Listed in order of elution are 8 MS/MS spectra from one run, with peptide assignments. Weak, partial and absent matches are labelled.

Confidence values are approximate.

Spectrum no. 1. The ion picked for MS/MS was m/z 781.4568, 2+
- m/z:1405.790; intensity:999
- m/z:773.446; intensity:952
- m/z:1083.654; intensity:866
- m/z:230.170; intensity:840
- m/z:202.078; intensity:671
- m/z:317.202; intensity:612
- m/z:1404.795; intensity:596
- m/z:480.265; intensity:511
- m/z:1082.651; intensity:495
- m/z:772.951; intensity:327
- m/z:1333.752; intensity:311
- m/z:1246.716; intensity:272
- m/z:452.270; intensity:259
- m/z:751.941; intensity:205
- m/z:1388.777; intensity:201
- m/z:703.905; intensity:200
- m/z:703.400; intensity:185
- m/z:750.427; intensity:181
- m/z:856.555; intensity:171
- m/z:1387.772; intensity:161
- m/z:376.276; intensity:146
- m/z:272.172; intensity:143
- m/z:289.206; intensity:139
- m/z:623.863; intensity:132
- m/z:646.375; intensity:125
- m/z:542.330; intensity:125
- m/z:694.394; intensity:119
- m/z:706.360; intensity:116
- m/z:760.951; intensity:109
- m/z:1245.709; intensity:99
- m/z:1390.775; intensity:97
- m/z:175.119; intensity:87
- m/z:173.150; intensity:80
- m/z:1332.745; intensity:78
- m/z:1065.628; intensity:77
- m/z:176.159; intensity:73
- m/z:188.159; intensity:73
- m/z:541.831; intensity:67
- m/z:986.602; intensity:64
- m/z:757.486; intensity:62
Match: (tmt)-SYPEVQK(tmt)PR (confidence 0.99)
Peak labels: 175.119 -> y1, 272.172 -> y2, 757.486 -> y4, 856.555 -> y5, 1082.651 -> y7, 541.831 -> y7²⁺, 1245.709 -> y8, 317.202 -> b1, 480.265 -> b2, 706.360 -> b4, 1065.628 -> y7-NH3, 289.206 -> a1, 452.270 -> a2, 772.951 -> parent-NH3²⁺, 230.170 -> tag ion

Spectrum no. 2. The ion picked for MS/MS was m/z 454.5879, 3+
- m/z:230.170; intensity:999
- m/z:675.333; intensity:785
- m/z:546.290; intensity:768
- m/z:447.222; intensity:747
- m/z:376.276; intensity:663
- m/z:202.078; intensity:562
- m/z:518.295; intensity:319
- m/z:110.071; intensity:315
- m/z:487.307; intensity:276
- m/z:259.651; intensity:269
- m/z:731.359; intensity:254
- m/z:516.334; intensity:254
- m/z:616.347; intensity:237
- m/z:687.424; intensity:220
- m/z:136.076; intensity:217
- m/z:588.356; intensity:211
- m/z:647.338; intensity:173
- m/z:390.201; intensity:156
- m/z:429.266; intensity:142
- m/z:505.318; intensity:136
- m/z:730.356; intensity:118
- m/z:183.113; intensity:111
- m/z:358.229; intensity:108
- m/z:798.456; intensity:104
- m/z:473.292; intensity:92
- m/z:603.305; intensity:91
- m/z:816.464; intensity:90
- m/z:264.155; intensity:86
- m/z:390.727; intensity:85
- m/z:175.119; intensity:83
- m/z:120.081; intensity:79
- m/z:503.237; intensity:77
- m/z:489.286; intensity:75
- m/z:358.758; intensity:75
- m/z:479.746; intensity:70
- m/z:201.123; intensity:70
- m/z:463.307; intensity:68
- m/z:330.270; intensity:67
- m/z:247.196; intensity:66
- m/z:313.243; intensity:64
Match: (tmt)-C(cam)GVEVT(-h2o)EK(tmt) (confidence 0.85)
Peak labels: 376.276 -> y1, 505.318 -> y2, 588.356 -> y3, 687.424 -> y4, 816.464 -> y5, 390.201 -> b1, 447.222 -> b2, 546.290 -> b3, 675.333 -> b4, 487.307 -> y2-H2O, 798.456 -> y5-H2O, 518.295 -> a3, 647.338 -> a4, 183.113 -> internal-VT(-h2o), 230.170 -> tag ion

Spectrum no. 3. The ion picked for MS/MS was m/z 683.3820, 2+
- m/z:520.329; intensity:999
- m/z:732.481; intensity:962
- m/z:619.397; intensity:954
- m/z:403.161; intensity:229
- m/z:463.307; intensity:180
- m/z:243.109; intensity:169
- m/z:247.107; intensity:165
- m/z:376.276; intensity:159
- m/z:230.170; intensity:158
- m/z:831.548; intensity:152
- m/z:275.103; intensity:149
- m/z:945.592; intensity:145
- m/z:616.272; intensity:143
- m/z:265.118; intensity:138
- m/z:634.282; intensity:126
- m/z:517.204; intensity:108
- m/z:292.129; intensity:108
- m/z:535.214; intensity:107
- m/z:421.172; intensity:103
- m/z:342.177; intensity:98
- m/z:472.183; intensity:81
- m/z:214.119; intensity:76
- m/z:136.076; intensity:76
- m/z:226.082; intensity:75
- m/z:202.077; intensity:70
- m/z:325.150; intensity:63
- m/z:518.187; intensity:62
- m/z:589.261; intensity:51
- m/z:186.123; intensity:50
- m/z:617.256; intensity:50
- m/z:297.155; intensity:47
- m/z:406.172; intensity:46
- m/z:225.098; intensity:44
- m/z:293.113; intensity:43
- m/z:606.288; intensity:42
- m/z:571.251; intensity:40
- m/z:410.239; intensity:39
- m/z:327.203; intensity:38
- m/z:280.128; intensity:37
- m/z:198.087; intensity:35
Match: EYQNVIVGSK(tmt) (confidence 0.99)
Peak labels: 376.276 -> y1, 463.307 -> y2, 520.329 -> y3, 619.397 -> y4, 732.481 -> y5, 831.548 -> y6, 945.592 -> y7, 293.113 -> b2, 421.172 -> b3, 535.214 -> b4, 634.282 -> b5, 275.103 -> b2-H2O, 403.161 -> b3-H2O, 517.204 -> b4-H2O, 518.187 -> b4-NH3, 616.272 -> b5-H2O, 617.256 -> b5-NH3, 265.118 -> a2, 606.288 -> a5, 186.123 -> internal-NV-CO, 214.119 -> internal-NV, 243.109 -> internal-QN, 292.129 -> internal-YQ, 327.203 -> internal-NVI, 342.177 -> internal-QNV, 406.172 -> internal-YQN, 136.076 -> immonium Y, 230.170 -> tag ion

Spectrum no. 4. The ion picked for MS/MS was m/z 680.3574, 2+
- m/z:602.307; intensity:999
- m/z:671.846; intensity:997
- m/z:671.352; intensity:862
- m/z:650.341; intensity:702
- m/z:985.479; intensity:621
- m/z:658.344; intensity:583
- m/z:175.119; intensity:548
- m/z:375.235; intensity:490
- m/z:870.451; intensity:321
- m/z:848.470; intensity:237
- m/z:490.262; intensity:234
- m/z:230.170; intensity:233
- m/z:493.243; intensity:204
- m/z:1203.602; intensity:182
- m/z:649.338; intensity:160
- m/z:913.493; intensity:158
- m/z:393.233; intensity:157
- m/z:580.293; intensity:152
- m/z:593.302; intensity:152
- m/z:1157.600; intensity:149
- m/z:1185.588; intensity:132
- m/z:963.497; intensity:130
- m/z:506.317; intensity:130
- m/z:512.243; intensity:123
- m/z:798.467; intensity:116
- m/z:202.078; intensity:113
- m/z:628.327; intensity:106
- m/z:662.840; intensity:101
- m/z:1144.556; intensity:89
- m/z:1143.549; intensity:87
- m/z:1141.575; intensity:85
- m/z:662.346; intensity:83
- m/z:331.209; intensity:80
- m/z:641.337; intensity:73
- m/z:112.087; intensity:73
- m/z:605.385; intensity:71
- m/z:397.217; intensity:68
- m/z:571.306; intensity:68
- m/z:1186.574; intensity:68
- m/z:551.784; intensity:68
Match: (tmt)-YIVQDDVTR, carrying a sodium ion in place of a proton (+21.982 Da) at an undetermined site (confidence 0.90)
Peak labels: 175.119 -> y1, 375.235 -> y3, 490.262 -> y4, 393.233 -> b1, 506.317 -> b2, 605.385 -> b3, 870.451 -> b5, 985.479 -> b6, 1185.588 -> b8, 1157.600 -> a8, 671.352 -> parent-H2O²⁺, 671.846 -> parent-NH3²⁺, 112.087 -> immonium R-NH3, 230.170 -> tag ion

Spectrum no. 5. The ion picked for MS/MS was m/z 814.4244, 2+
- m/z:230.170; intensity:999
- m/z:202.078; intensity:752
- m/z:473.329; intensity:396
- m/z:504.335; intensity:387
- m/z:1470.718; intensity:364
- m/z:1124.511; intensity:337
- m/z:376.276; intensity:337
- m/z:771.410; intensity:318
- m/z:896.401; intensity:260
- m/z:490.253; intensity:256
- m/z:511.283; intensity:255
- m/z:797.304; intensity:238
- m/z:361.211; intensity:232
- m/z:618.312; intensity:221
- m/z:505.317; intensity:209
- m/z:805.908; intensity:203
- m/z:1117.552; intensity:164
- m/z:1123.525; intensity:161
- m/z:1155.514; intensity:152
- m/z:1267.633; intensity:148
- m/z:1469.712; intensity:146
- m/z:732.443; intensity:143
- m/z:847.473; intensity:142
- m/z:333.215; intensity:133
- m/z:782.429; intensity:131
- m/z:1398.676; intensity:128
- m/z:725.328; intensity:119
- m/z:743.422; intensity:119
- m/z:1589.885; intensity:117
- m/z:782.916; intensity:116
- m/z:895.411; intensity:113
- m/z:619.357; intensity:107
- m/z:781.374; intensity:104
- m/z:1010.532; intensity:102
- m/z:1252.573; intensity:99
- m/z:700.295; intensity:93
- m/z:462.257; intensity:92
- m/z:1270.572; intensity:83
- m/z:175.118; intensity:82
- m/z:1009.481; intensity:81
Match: (tmt)-MEQYN(deam)IDQK(tmt) (confidence 0.99)
Peak labels: 376.276 -> y1, 504.335 -> y2, 619.357 -> y3, 732.443 -> y4, 847.473 -> y5, 1010.532 -> y6, 1267.633 -> y8, 361.211 -> b1, 490.253 -> b2, 618.312 -> b3, 781.374 -> b4, 896.401 -> b5, 1009.481 -> b6, 1124.511 -> b7, 1252.573 -> b8, 333.215 -> a1, 462.257 -> a2, 805.908 -> parent-NH3²⁺, 230.170 -> tag ion

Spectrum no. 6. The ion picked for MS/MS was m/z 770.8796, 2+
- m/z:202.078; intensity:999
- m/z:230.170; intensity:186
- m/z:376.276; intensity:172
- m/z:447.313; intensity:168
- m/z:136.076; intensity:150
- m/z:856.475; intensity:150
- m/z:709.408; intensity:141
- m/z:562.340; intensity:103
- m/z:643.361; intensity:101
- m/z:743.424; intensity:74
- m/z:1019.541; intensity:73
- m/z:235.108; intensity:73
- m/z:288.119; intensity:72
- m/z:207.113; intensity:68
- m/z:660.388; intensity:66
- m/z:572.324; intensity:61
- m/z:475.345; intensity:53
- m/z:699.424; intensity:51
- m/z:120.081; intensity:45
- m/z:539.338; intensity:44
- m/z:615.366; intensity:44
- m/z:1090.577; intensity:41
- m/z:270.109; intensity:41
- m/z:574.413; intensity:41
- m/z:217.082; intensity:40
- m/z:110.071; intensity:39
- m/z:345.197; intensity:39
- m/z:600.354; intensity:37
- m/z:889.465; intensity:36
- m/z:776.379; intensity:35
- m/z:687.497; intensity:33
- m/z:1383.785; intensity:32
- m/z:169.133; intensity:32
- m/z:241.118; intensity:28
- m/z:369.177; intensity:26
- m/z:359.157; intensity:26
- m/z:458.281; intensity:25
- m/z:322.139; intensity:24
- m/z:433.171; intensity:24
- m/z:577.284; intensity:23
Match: YASEAYFFDAK(tmt) (confidence 0.99)
Peak labels: 376.276 -> y1, 447.313 -> y2, 562.340 -> y3, 709.408 -> y4, 856.475 -> y5, 1019.541 -> y6, 1090.577 -> y7, 235.108 -> b2, 322.139 -> b3, 433.171 -> b4-H2O, 207.113 -> a2, 270.109 -> internal-ASE-H2O, 288.119 -> internal-ASE, 359.157 -> internal-ASEA, 120.081 -> immonium F, 136.076 -> immonium Y, 230.170 -> tag ion

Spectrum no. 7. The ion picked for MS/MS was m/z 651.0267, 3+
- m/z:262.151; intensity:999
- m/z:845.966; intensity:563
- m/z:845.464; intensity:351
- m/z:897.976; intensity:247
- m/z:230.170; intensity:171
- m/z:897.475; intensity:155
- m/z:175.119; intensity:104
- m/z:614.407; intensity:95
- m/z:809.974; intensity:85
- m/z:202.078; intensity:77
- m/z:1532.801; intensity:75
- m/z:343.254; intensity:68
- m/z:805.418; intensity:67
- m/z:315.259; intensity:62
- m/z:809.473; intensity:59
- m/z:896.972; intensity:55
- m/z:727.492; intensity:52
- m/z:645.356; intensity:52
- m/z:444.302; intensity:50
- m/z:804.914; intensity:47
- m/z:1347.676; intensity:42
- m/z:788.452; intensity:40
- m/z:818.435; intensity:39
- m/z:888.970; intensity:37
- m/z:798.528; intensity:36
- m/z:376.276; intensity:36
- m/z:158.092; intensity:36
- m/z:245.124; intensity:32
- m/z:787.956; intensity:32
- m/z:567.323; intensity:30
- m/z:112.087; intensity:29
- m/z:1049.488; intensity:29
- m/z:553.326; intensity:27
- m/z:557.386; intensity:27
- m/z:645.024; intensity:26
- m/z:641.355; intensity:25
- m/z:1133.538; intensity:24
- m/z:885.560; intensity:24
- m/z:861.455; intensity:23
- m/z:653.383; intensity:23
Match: (tmt)-ITIGLASPESILQDSR + a sodium ion in place of a proton (+21.982 Da) (site open) (confidence 0.90)
Peak labels: 175.119 -> y1, 262.151 -> y2, 818.435 -> y7, 804.914 -> y15²⁺, 343.254 -> b1, 444.302 -> b2, 557.386 -> b3, 614.407 -> b4, 727.492 -> b5, 798.528 -> b6, 885.560 -> b7, 158.092 -> y1-NH3, 245.124 -> y2-NH3, 1049.488 -> y9-NH3, 315.259 -> a1, 645.024 -> parent-H2O³⁺, 645.356 -> parent-NH3³⁺, 112.087 -> immonium R-NH3, 230.170 -> tag ion, 805.418 -> y15²⁺+i

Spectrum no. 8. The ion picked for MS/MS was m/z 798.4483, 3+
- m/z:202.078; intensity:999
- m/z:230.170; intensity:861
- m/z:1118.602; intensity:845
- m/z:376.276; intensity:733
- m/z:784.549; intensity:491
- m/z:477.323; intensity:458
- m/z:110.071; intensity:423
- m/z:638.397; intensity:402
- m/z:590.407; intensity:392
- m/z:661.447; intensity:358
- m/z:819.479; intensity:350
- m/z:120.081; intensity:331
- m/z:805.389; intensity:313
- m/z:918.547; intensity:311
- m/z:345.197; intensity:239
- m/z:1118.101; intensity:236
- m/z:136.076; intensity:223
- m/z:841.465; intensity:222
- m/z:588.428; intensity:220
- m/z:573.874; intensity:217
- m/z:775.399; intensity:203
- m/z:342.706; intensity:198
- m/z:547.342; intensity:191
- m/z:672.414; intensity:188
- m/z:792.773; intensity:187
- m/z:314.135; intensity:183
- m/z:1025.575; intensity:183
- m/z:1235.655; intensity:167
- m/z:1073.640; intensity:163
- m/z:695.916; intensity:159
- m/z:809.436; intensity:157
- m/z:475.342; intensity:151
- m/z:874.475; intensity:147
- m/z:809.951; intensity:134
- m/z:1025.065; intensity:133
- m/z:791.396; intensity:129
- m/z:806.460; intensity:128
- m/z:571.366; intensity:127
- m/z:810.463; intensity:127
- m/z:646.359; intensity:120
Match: none found

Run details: The sample comes from Chryseobacterium sp. P567. Experimental condition: strain: WX1; material: cells; time: 24 h; medium: doxycycline degradation medium. For digestion, trypsin was used. Instrument and fragmentation method: Orbitrap Exploris 480, HCD.